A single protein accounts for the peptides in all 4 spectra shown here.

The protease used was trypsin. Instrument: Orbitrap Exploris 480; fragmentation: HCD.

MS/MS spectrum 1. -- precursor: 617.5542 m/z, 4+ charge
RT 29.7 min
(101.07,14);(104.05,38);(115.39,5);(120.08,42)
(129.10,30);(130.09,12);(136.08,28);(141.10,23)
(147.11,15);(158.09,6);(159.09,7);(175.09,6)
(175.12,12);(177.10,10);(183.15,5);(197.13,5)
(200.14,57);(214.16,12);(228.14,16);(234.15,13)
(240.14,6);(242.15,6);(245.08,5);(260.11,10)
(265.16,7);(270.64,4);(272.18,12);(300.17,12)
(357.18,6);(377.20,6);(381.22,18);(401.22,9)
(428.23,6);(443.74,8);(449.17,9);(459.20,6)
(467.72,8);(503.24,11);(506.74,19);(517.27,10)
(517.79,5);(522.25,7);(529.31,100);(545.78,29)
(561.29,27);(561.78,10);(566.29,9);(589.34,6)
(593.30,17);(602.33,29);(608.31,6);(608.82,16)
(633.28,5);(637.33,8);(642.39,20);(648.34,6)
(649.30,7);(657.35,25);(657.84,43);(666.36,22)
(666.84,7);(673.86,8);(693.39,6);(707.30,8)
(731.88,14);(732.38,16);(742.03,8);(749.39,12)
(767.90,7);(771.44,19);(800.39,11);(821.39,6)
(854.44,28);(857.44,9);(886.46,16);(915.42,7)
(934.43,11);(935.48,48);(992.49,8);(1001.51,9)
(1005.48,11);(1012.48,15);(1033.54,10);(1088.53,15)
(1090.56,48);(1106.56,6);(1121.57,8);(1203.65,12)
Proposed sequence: NLEKDGYNAMQIGFDEIPERK [0.90]
Fragment matches:
* 101.07 = imm. Q
* 104.05 = imm. M
* 120.08 = imm. F
* 129.10 = y1-H2O
* 130.09 = y1-NH3
* 136.08 = imm. Y
* 147.11 = y1
* 200.14 = a2
* 214.16 = int(QI-CO)
* 228.14 = b2
* 242.15 = int(QI)
* 245.08 = int(DE)
* 260.11 = int(MQ)
* 265.16 = y4^2
* 357.18 = b3
* 443.74 = y7^2
* 449.17 = int(GFDE)
* 459.20 = b8-NH3^2
* 467.72 = b8^2
* 503.24 = b9^2
* 517.27 = y8^2
* 529.31 = y4
* 545.78 = y9^2
* 602.33 = y10^2
* 642.39 = y5
* 657.35 = y11-H2O^2
* 657.84 = y11-NH3^2
* 666.36 = y11^2
* 731.88 = y12^2
* 732.38 = y12^2 M+1
* 771.44 = y6
* 886.46 = y7
* 934.43 = b8
* 1005.48 = b9
* 1033.54 = y8
* 1090.56 = y9
* 1203.65 = y10

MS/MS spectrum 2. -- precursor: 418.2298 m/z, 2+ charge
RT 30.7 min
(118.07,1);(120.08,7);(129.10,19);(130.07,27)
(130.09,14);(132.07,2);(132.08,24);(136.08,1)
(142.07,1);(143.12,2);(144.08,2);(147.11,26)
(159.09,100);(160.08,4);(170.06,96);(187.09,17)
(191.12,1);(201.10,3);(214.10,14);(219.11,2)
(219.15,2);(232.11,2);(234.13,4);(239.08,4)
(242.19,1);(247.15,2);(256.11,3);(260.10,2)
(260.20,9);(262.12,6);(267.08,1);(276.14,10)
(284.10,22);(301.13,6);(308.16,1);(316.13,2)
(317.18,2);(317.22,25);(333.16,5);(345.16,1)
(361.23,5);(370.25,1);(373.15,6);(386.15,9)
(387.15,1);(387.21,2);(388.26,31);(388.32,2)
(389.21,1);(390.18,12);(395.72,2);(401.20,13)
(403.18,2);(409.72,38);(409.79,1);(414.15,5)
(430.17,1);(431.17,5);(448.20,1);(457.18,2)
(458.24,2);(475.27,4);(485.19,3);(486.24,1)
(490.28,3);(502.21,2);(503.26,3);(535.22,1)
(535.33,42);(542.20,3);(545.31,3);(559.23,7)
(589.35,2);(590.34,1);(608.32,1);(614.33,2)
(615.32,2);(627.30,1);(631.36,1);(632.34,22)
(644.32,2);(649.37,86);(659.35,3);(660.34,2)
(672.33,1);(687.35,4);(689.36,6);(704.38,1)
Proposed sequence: WNFAGLK [0.99]
Fragment matches:
* 120.08 = imm. F
* 129.10 = y1-H2O
* 130.09 = y1-NH3
* 147.11 = y1
* 159.09 = imm. W
* 191.12 = int(FA-CO)
* 219.11 = int(FA)
* 234.13 = int(NF-CO)
* 242.19 = y2-H2O
* 260.20 = y2
* 262.12 = int(NF)
* 276.14 = int(FAG)
* 284.10 = b2-NH3
* 301.13 = b2
* 317.22 = y3
* 333.16 = int(NFA)
* 370.25 = y4-H2O
* 388.26 = y4
* 390.18 = int(NFAG)
* 409.72 = prec-NH3^2
* 431.17 = b3-NH3
* 448.20 = b3
* 502.21 = b4-NH3
* 535.33 = y5
* 559.23 = b5-NH3
* 632.34 = y6-NH3
* 649.37 = y6

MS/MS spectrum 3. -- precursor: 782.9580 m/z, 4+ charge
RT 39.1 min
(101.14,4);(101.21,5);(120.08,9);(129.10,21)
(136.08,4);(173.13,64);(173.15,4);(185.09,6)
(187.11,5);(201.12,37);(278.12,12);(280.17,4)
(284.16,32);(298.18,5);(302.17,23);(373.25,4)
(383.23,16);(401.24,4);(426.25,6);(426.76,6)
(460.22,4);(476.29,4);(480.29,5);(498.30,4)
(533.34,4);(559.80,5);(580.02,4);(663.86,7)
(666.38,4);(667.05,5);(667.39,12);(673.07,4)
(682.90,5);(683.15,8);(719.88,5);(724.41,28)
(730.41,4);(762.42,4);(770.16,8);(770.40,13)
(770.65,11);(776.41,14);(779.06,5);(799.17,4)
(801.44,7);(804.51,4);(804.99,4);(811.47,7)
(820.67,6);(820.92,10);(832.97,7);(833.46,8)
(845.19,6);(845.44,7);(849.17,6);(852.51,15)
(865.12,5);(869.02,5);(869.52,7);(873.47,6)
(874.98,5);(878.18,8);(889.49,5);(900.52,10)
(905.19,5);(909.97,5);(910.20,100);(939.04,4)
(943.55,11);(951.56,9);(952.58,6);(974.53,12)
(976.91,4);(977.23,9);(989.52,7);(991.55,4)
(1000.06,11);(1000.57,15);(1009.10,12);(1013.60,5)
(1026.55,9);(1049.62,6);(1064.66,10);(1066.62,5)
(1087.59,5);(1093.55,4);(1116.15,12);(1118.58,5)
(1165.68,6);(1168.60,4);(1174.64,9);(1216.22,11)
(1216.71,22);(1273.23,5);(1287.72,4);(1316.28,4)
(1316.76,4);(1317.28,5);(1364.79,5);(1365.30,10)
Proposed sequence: TVTVPSITVVDVRPEMNLILVKGQIPGPR [0.99]
Fragment matches:
* 173.13 = a2
* 185.09 = int(PS)
* 201.12 = b2
* 280.17 = int(TVP-H2O)
* 284.16 = b3-H2O
* 298.18 = int(TVP)
* 302.17 = b3
* 373.25 = a4
* 383.23 = b4-H2O
* 401.24 = b4
* 426.25 = y4
* 426.76 = y8^2
* 476.29 = y9^2
* 480.29 = b5-H2O
* 498.30 = b5
* 667.39 = y6
* 673.07 = y18^3
* 724.41 = y7
* 832.97 = y15^2
* 852.51 = y8
* 910.20 = y25^3
* 951.56 = y9
* 976.91 = y27^3
* 1000.57 = y18-NH3^2
* 1009.10 = y18^2
* 1064.66 = y10
* 1066.62 = y19^2
* 1116.15 = y20^2
* 1165.68 = y21^2
* 1216.22 = y22^2
* 1316.28 = y24^2
* 1364.79 = y25^2
* 1365.30 = y25^2 M+1
Apparently also in the isolation window: YNLSLTGDDVVALGK/2 at m/z 782.92, with b2 278.12, y9 873.47, y10 974.53, y12 1174.64, y13 1287.72

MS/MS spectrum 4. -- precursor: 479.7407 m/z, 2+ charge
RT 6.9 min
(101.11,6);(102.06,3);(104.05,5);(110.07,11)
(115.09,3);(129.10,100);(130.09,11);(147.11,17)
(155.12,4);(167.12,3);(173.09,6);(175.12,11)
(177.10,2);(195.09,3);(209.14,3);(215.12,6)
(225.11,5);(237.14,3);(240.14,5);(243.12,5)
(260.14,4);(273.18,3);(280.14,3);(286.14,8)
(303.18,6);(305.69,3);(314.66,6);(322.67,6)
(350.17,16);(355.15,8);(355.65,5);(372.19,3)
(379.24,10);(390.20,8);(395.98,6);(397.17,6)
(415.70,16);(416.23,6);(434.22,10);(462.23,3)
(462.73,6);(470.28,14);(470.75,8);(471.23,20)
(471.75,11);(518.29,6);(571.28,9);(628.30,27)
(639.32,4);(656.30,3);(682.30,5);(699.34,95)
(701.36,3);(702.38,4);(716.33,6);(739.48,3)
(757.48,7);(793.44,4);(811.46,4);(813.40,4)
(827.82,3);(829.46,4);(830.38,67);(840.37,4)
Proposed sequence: KMAGHMGAR [0.99]
Fragment matches:
* 101.11 = a1
* 104.05 = imm. M
* 110.07 = imm. H
* 175.12 = y1
* 243.12 = b2-NH3
* 260.14 = b2
* 286.14 = y5^2
* 303.18 = y3
* 314.66 = y6^2
* 350.17 = y7^2
* 397.17 = int(MAGH)
* 415.70 = y8^2
* 434.22 = y4
* 471.23 = prec-NH3^2
* 571.28 = y5
* 628.30 = y6
* 656.30 = b6
* 699.34 = y7
* 830.38 = y8

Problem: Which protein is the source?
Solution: Large ribosomal subunit protein uL3 (rplC, A0A4P6HMJ8, Solidesulfovibrio carbinolicus).

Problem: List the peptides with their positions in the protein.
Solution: NLEKDGYNAMQIGFDEIPERK (42-62), WNFAGLK (128-134), KMAGHMGAR (163-171), TVTVPSITVVDVRPEMNLILVKGQIPGPR (172-200).

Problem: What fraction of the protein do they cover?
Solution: The peptides cover 66 of the 210 residues, i.e. 31%.